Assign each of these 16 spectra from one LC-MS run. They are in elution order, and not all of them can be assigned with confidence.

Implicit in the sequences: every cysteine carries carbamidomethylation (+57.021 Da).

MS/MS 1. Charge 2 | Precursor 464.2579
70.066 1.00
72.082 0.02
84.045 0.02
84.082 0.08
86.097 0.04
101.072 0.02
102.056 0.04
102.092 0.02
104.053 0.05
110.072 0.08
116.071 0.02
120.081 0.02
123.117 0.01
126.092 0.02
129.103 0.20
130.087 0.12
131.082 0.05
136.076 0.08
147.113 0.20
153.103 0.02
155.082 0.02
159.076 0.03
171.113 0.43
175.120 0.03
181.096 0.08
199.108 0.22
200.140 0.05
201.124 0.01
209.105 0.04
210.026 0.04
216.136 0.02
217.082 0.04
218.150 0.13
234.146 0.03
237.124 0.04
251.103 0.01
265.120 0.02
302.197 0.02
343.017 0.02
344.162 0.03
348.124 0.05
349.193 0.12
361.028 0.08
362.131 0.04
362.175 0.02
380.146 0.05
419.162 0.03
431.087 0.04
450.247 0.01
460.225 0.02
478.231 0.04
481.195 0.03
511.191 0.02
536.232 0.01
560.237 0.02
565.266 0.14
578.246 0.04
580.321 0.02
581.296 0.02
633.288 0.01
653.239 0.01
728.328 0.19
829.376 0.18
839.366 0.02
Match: HAQLMLSK
Est. probability: 90%
Not ruled out: n/a
Mods: none; Organism: Ectocarpus siliculosus; Observed mass: 926.501 Da; Order not fixed by the main ion series: H1-A2, Q3-L4
Fragment annotation:
84.045: imm. Q-NH3
84.082: imm. K-NH3
86.097: imm. L/I
101.072: imm. Q
104.053: imm. M
110.072: imm. H
129.103: y1-H2O
130.087: y1-NH3
147.113: y1
209.105: b2
216.136: y2-H2O
234.146: y2
450.247: b4
581.296: b5
Probable second peptide in the scan: PTYSEMAK, charge 2, m/z 463.72; its peaks: b2 199.108, y2 218.150, y3 349.193, b3 362.175, y5 565.266, b5 578.246, y6 728.328, y7 829.376

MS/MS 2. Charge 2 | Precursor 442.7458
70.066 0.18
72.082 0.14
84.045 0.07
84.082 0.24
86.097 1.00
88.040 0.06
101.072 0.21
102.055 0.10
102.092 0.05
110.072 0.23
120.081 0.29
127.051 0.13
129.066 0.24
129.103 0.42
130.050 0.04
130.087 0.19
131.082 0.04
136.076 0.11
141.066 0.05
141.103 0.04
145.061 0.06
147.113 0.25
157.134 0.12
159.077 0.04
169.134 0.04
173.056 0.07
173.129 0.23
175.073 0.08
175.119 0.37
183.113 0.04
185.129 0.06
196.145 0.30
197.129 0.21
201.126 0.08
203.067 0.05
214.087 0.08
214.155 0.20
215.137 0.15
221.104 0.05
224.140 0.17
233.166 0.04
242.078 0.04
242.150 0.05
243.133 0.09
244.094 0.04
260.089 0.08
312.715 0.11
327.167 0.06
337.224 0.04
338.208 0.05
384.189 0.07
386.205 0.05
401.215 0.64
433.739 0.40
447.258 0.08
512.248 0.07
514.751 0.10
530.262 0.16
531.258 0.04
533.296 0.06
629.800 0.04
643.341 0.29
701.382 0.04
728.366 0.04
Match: QLLEPER
Est. probability: 95%
Not ruled out: n/a
Mods: none; Organism: Ectocarpus siliculosus; Observed mass: 883.477 Da; Order not fixed by the main ion series: Q1-L2, P5-E6
Fragment annotation:
70.066: imm. P
84.045: imm. E-H2O
86.097: imm. L/I
101.072: a1
102.055: imm. E
175.119: y1
214.155: a2
215.137: internal LE-CO
224.140: b2-H2O
242.150: b2
243.133: internal LE
337.224: b3-H2O
338.208: b3-NH3
384.189: y3-NH3
401.215: y3
433.739: p-H2O^2+
512.248: y4-H2O
530.262: y4
643.341: y5

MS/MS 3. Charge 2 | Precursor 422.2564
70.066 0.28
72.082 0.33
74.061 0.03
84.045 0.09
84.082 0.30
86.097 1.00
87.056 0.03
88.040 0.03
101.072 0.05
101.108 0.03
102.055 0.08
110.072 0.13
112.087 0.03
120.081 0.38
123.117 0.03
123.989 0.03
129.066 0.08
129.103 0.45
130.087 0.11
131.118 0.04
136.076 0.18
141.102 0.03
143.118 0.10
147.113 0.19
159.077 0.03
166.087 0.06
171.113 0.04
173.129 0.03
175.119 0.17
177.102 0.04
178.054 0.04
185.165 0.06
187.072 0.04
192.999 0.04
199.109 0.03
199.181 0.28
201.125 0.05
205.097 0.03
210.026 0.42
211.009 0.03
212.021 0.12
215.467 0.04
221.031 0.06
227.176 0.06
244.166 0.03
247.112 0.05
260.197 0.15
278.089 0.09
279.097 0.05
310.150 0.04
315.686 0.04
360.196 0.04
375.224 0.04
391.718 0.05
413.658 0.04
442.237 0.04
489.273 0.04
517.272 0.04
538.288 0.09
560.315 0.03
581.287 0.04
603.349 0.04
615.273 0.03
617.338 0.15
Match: LIGAGVTGR
Est. probability: 90%
Not ruled out: n/a
Mods: none; Observed mass: 842.498 Da; Order not fixed by the main ion series: G5-G8
Fragment annotation:
72.082: imm. V
74.061: imm. T
86.097: imm. L/I
112.087: imm. R-NH3
175.119: y1
199.181: a2
227.176: b2
489.273: y5
560.315: y6
617.338: y7

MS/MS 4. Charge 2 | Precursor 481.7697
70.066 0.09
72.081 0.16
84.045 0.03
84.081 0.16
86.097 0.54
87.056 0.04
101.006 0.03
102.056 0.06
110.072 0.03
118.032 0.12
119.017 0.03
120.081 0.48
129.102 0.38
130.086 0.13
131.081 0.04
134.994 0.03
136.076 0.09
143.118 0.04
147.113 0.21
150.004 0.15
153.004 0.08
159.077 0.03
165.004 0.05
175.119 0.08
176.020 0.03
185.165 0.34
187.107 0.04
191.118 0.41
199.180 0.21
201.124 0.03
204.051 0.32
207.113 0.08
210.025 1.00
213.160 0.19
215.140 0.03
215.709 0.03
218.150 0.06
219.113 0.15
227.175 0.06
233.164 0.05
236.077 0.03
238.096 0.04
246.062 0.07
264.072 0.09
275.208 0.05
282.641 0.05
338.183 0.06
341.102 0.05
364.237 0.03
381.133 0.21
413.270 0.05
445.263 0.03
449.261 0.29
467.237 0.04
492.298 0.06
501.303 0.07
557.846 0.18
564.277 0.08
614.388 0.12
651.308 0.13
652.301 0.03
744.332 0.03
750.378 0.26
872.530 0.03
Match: LVVSPEYR
Est. probability: 99%
Not ruled out: n/a
Mods: none; Organism: Ectocarpus siliculosus; Observed mass: 961.525 Da; Order not fixed by the main ion series: L1-V2, P5-E6
Fragment annotation:
70.066: imm. P
72.081: imm. V
84.045: imm. E-H2O
86.097: imm. L/I
102.056: imm. E
136.076: imm. Y
175.119: y1
185.165: a2
213.160: b2
282.641: y4^2+
338.183: y2
564.277: y4
651.308: y5
750.378: y6

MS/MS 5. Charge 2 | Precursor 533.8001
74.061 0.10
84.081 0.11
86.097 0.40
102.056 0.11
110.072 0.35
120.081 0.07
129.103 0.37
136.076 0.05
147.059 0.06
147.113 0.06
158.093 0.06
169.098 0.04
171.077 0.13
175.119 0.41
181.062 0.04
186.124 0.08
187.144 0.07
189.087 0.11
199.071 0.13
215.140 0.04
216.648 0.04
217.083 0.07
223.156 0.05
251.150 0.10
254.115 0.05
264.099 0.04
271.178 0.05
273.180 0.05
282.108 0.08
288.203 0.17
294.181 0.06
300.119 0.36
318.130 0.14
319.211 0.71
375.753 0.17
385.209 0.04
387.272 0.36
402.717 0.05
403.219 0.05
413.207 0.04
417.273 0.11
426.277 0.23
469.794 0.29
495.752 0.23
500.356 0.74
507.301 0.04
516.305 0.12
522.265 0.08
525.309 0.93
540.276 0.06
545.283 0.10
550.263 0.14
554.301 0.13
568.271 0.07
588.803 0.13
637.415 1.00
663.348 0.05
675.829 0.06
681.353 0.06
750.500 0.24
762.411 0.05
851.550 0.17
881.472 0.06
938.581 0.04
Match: GKDVLPYFK
Est. probability: 90%
Not ruled out: n/a
Mods: none; Organism: Ectocarpus siliculosus; Observed mass: 1065.586 Da; Order not fixed by the main ion series: G1-K2, D3-L5, P6-Y7
Fragment annotation:
84.081: imm. K-NH3
86.097: imm. L/I
120.081: imm. F
129.103: y1-H2O
136.076: imm. Y
147.113: y1
169.098: b2-NH3
186.124: b2
294.181: y2
554.301: y4
881.472: y7

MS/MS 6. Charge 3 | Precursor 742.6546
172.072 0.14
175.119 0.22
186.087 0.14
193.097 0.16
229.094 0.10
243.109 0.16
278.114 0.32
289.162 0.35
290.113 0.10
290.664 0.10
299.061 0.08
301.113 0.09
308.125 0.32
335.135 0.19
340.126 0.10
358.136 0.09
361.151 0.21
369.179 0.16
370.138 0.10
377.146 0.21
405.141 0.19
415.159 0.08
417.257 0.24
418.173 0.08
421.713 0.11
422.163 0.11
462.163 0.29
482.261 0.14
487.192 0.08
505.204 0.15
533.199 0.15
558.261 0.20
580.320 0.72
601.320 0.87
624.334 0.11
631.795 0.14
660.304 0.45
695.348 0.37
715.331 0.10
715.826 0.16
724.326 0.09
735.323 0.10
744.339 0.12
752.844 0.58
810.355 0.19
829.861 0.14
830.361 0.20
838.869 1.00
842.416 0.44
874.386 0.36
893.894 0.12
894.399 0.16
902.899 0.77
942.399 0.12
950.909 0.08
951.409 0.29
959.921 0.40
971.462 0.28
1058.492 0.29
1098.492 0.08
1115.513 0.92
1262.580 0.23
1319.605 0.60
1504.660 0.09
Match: SGYNGAGDGQGFGSEFDYKNR
Est. probability: 99%
Not ruled out: n/a
Mods: none; Organism: Ectocarpus siliculosus; Observed mass: 2224.942 Da; Order not fixed by the main ion series: S1-Y3, G9-Q10
Fragment annotation:
172.072: internal NG
175.119: y1
186.087: internal GQ
243.109: internal NGA
278.114: internal YN
289.162: y2
290.113: b3-H2O
290.664: y4^2+
301.113: internal DGQ
308.125: b3
335.135: internal GYN
358.136: internal GDGQ
405.141: b4-NH3
417.257: y3
421.713: y6^2+
422.163: b4
462.163: b5-NH3
533.199: b6-NH3
558.261: y9^2+
580.320: y4
631.795: y10^2+
660.304: y11^2+
695.348: y5
715.331: y12-H2O^2+
715.826: y12-NH3^2+
744.339: y13-NH3^2+
752.844: y13^2+
810.355: y14^2+
829.861: y15-H2O^2+
830.361: y15-NH3^2+
838.869: y15^2+
842.416: y6
874.386: y16^2+
893.894: y17-H2O^2+
894.399: y17-H2O^2+ M+1
902.899: y17^2+
950.909: y18-H2O^2+
951.409: y18-NH3^2+
959.921: y18^2+
971.462: y7
1058.492: y8
1098.492: y9-NH3
1115.513: y9
1262.580: y10
1319.605: y11

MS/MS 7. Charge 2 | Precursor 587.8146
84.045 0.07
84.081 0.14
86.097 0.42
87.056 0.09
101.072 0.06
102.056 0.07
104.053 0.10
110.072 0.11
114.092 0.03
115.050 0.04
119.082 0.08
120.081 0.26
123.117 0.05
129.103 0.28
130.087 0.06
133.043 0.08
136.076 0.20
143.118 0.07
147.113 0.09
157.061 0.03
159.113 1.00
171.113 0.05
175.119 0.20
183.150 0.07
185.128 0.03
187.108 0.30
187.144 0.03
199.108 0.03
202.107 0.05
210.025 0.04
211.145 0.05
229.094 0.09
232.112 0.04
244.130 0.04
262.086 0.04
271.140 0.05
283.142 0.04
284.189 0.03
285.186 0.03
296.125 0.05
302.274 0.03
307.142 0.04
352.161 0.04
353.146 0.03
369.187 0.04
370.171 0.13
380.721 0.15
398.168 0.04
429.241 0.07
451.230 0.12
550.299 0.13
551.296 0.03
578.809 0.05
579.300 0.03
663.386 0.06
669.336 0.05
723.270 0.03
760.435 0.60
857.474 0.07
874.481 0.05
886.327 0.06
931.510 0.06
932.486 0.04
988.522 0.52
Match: SVGGNPIVFER
Est. probability: 99%
Not ruled out: n/a
Mods: none; Organism: Ectocarpus siliculosus; Observed mass: 1173.615 Da; Order not fixed by the main ion series: S1-V2, F9-E10
Fragment annotation:
84.045: imm. E-H2O
86.097: imm. L/I
87.056: imm. N
102.056: imm. E
115.050: internal GG
120.081: imm. F
159.113: a2
175.119: y1
183.150: internal PI-CO
187.108: b2
211.145: internal PI
229.094: internal GGN
244.130: b3
283.142: b4-H2O
380.721: y6^2+
398.168: b5-NH3
451.230: y3
550.299: y4
578.809: p-H2O^2+
579.300: p-NH3^2+
663.386: y5
760.435: y6
874.481: y7
931.510: y8
988.522: y9

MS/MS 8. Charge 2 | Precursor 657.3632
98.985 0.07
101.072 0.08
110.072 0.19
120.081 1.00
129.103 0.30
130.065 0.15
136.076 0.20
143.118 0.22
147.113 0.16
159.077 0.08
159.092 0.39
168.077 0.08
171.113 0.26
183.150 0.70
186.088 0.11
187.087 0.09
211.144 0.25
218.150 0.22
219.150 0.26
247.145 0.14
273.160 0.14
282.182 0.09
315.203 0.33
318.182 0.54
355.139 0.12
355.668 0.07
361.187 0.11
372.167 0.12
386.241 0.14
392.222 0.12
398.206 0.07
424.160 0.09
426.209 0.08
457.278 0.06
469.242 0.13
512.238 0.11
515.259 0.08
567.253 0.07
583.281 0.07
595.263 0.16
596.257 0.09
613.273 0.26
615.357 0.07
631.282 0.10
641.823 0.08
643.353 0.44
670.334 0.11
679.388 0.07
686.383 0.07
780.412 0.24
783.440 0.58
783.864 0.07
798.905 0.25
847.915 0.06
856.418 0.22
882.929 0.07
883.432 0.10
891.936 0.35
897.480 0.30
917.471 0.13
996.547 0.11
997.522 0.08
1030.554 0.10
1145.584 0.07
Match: GIFVNPASAAAPAK
Est. probability: 99%
Not ruled out: n/a
Mods: none; Organism: Ectocarpus siliculosus; Observed mass: 1312.712 Da; Order not fixed by the main ion series: G1-I2, A7-A9
Fragment annotation:
120.081: imm. F
129.103: y1-H2O
143.118: a2
147.113: y1
171.113: b2
218.150: y2
315.203: y3
318.182: b3
361.187: internal FVN
386.241: y4
392.222: y9^2+
398.206: internal PASAA
457.278: y5
469.242: internal PASAAA
686.383: y8
783.440: y9
897.480: y10
996.547: y11

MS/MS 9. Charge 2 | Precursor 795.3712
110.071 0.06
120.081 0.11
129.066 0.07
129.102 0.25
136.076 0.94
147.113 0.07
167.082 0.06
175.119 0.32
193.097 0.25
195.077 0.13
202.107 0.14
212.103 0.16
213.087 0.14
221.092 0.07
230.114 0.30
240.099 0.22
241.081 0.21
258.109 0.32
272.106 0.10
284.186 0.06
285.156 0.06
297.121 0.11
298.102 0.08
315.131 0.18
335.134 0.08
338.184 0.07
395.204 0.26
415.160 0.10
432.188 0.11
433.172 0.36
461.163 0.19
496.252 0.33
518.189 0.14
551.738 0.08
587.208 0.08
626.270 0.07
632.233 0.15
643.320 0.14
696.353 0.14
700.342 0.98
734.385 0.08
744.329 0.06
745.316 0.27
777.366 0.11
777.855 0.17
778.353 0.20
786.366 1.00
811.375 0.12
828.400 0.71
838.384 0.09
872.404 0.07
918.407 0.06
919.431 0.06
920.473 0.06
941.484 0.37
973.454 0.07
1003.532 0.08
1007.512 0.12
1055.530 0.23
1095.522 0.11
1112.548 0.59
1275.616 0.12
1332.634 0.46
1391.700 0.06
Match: QEGYGNLQGFTGYR
Est. probability: 99%
Not ruled out: n/a
Mods: none; Organism: Ectocarpus siliculosus; Observed mass: 1588.728 Da; Order not fixed by the main ion series: Q1-E2
Fragment annotation:
120.081: imm. F
136.076: imm. Y
175.119: y1
193.097: internal GY-CO
221.092: internal GY
230.114: a2
240.099: b2-H2O
241.081: b2-NH3
258.109: b2
285.156: internal GNL
297.121: b3-H2O
298.102: b3-NH3
315.131: b3
335.134: internal YGN
338.184: y2
395.204: y3
461.163: b4-NH3
496.252: y4
518.189: b5-NH3
632.233: b6-NH3
643.320: y5
700.342: y6
744.329: b7-H2O
745.316: b7-NH3
786.366: p-H2O^2+
811.375: y7-NH3
828.400: y7
941.484: y8
1055.530: y9
1095.522: y10-NH3
1112.548: y10
1275.616: y11
1332.634: y12

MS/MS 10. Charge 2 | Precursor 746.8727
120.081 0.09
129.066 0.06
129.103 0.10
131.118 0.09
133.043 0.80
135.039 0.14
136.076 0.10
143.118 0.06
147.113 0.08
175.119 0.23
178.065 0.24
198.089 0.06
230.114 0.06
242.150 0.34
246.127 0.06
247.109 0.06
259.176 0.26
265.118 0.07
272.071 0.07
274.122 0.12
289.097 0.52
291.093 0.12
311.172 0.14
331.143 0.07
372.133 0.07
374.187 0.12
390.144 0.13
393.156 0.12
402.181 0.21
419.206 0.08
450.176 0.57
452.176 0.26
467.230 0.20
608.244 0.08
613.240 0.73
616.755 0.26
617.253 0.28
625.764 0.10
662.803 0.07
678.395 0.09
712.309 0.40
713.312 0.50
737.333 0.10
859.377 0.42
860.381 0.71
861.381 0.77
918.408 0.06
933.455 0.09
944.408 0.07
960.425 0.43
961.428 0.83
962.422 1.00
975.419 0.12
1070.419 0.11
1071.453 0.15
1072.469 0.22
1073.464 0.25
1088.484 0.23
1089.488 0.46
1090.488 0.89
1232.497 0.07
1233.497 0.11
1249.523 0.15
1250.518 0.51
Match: TGNEEGNIGFIVSR
Est. probability: 60%
Not ruled out: something unlisted (prob. 40%)
Observed mass: 1491.731 Da
Fragment annotation:
120.081: imm. F
175.119: y1
678.395: y6

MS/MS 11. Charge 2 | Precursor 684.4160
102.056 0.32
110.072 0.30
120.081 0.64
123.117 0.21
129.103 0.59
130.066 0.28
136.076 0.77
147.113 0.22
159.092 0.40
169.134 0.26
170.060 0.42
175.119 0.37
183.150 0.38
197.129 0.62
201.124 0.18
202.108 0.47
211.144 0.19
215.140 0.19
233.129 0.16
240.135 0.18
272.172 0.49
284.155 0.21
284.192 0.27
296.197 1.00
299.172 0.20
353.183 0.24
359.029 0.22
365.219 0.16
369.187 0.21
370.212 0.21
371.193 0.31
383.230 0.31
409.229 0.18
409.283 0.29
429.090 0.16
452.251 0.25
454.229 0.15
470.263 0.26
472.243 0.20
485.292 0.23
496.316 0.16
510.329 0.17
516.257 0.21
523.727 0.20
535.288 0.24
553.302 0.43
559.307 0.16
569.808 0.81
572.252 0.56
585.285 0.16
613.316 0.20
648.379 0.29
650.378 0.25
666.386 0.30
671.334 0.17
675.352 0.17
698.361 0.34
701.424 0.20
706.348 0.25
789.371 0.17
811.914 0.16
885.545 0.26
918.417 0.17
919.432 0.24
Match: LANALALGTSPIVK
Est. probability: 90%
Not ruled out: n/a
Mods: none; Organism: Ectocarpus siliculosus; Observed mass: 1366.817 Da; Order not fixed by the main ion series: L1-N3, A6-L7, G8-V13
Fragment annotation:
129.103: y1-H2O
147.113: y1
299.172: b3
353.183: b4-NH3
370.212: b4
701.424: y7
885.545: y9

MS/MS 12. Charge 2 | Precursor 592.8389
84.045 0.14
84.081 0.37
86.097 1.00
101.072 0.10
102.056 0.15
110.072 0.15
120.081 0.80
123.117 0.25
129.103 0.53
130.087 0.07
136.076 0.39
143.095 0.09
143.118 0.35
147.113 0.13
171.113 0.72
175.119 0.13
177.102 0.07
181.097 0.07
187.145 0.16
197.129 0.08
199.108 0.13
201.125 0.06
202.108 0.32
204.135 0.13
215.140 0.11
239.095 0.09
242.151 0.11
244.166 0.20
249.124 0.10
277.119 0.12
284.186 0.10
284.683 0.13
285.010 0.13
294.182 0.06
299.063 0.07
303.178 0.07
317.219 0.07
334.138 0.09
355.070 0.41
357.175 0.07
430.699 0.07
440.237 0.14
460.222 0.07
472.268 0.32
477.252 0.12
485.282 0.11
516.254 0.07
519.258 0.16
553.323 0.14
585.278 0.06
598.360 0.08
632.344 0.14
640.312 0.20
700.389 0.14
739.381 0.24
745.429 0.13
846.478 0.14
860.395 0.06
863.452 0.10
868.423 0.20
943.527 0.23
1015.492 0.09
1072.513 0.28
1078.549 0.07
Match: GLAPTLLGSMPK
Est. probability: 99%
Not ruled out: n/a
Mods: none; Organism: Ectocarpus siliculosus; Observed mass: 1183.663 Da; Order not fixed by the main ion series: G1-L2, G8-M10
Fragment annotation:
84.081: imm. K-NH3
86.097: imm. L/I
129.103: y1-H2O
130.087: y1-NH3
143.118: a2
147.113: y1
171.113: b2
242.151: b3
244.166: y2
472.268: y9^2+
519.258: y5
632.344: y6
745.429: y7
846.478: y8
943.527: y9
Probable second peptide in the scan: IGFEVYCIGK, charge 2, m/z 593.30; its peaks: y2 204.135, y3 317.219, y4 477.252, y5 640.312, y6 739.381, y7 868.423, y8 1015.492, y9 1072.513

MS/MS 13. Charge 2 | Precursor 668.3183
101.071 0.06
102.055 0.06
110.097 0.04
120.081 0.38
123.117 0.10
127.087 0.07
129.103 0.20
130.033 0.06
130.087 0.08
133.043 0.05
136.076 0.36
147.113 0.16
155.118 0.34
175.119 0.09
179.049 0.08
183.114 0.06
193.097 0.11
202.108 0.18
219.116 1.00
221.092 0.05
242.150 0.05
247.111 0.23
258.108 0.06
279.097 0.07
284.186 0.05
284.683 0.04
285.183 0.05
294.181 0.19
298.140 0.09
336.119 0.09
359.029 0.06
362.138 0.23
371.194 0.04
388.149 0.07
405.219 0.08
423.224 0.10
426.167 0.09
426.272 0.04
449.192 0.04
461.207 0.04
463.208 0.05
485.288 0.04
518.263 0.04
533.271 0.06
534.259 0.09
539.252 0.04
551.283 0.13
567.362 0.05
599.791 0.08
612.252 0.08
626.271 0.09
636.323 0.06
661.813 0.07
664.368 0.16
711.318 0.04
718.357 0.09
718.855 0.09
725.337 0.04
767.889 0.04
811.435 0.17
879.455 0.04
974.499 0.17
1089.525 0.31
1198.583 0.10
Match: M[Oxidation]VDYFLQEFK
Est. probability: 99%
Not ruled out: n/a
Mods: oxidation on M1; Organism: Ectocarpus siliculosus; Observed mass: 1334.622 Da; Order not fixed by the main ion series: M1-V2
Fragment annotation:
101.071: imm. Q
102.055: imm. E
120.081: imm. F
129.103: y1-H2O
130.087: y1-NH3
136.076: imm. Y
147.113: y1
183.114: b2-CH4SO
219.116: a2
242.150: internal LQ
247.111: b2
258.108: internal QE
279.097: internal DY
294.181: y2
298.140: b3-CH4SO
362.138: b3
371.194: internal LQE
423.224: y3
426.167: internal DYF
461.207: b4-CH4SO
518.263: internal FLQE
533.271: y4-H2O
534.259: y4-NH3
539.252: internal DYFL
551.283: y4
636.323: p-CH4SO^2+
664.368: y5
811.435: y6
974.499: y7
1089.525: y8

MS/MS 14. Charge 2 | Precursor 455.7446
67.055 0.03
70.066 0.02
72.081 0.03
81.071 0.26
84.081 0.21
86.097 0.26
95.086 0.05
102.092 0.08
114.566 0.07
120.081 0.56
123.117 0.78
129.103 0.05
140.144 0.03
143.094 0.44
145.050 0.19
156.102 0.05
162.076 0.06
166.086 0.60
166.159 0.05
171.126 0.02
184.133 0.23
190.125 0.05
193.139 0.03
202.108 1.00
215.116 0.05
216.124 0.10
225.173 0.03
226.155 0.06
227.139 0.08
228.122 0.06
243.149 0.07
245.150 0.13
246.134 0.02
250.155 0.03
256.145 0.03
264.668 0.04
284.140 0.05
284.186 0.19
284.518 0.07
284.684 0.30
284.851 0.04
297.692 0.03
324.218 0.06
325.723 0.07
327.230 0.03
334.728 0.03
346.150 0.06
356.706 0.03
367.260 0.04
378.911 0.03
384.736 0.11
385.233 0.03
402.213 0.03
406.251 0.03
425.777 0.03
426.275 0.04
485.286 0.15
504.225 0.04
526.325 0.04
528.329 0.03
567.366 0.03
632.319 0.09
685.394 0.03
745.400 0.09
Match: KPWYGLF
Est. probability: 90%
Not ruled out: n/a
Mods: none; Organism: Ectocarpus siliculosus; Observed mass: 909.475 Da; Order not fixed by the main ion series: K1-P2, W3-G5
Fragment annotation:
70.066: imm. P
84.081: imm. K-NH3
86.097: imm. L/I
120.081: imm. F
166.086: y1
226.155: b2
504.225: internal PWYG
632.319: b5
745.400: b6

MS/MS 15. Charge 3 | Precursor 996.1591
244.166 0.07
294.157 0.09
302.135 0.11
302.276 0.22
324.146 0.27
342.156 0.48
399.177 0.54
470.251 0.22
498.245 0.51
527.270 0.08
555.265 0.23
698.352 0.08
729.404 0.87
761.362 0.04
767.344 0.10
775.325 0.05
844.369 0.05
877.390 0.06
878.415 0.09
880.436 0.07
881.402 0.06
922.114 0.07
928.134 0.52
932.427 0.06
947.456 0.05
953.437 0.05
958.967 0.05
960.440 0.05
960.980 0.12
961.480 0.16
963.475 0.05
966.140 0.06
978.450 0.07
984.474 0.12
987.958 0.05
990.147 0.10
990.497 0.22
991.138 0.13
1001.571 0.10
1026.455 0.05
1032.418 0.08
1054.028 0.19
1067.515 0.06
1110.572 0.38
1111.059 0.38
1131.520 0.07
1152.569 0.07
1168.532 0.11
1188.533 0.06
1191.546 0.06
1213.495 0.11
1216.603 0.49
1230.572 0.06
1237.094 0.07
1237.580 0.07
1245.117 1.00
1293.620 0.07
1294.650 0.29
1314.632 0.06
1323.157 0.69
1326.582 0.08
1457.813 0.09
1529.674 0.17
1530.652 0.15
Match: GFHGVGPDLGEANYDWRNPVAEVFIAR
Est. probability: 90%
Not ruled out: n/a
Mods: none; Observed mass: 2985.455 Da; Order not fixed by the main ion series: G1-F2, P7-D8, G10-E11, A12-D15, W16-N18, P19-E22, V23-F24, I25-R27
Fragment annotation:
294.157: internal HGV
324.146: b3-H2O
342.156: b3
399.177: b4
470.251: a5
498.245: b5
527.270: a6
555.265: b6
729.404: y12^2+
767.344: b8
880.436: b9
928.134: y25^3+
960.980: y16^2+
961.480: y16^2+ M+1
990.147: p-H2O^3+
990.497: p-NH3^3+
1001.571: y9
1054.028: y18^2+
1110.572: y19^2+
1191.546: b22^2+
1216.603: y21^2+
1245.117: y22^2+
1294.650: y23^2+
1314.632: b24^2+
1323.157: y24^2+
1457.813: y12
1529.674: b15

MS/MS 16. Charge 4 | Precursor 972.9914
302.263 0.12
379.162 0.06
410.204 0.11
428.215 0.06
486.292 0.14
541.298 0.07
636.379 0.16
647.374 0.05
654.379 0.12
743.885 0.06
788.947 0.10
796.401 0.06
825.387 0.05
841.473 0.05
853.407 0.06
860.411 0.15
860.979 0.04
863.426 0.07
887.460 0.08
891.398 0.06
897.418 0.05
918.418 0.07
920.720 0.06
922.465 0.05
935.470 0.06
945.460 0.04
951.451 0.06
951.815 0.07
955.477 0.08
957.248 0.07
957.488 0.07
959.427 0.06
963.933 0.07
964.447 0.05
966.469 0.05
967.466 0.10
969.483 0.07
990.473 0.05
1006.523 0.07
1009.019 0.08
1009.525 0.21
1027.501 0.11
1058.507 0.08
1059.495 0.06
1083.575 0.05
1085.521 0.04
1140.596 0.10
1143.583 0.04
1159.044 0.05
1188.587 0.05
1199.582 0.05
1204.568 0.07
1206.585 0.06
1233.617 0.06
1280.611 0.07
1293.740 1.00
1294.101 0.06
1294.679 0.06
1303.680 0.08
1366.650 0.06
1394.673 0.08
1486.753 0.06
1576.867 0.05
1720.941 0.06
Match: ENVVRPANFIYPLFIHEEDFEVEIKPM[Oxidation]PGCLR[Methyl]
Est. probability: 55%
Not ruled out: something unlisted (prob. 45%)
Observed mass: 3887.936 Da
Fragment annotation:
860.411: y7
863.426: b8-NH3
1009.525: b9-H2O
1058.507: y17^2+
1140.596: b10
1188.587: y19^2+
1280.611: b21^2+
1303.680: b11
1366.650: y22-NH3^2+
1394.673: b23^2+

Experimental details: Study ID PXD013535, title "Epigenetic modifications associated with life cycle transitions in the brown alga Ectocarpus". Sample origin: Ectocarpus siliculosus. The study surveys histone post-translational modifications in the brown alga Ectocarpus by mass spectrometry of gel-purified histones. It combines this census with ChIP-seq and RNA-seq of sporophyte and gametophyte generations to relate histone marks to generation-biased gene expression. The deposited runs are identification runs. Conditions of this sample: strain: Ec32; material: histones from isolated nuclei; extract: acid-extracted histones, SDS-PAGE gel band, protease digest. Digestion of the proteins employed trypsin. Instrument: Q Exactive HF-X, HCD.